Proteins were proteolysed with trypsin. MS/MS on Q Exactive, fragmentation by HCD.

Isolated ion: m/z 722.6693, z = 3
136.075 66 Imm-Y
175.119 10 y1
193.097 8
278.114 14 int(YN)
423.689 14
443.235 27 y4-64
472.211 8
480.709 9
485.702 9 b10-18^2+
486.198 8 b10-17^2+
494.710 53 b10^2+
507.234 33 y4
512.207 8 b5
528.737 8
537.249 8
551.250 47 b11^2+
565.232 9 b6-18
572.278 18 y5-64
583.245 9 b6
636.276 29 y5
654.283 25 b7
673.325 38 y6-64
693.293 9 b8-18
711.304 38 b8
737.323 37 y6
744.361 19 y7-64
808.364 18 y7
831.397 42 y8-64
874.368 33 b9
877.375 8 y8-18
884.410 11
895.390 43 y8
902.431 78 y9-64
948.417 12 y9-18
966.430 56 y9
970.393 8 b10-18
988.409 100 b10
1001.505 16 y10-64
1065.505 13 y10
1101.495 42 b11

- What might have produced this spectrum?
  TGHTDAAGYNLVASATEGQM(+15.99)R
Estimated confidence: secure, 99%

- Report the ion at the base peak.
  The peak at m/z 988.409 belongs to b10, i.e. the first 10 residues (TGHTDAAGYN), charge 1+.

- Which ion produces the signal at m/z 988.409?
  Peak m/z 988.409 -> b10: the first 10 residues (TGHTDAAGYN), charge 1+.

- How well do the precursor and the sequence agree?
  +2.5 ppm, based on a calculated m/z of 722.6675.

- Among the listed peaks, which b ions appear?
  b5, b6, b7, b8, b9, b10 and b11.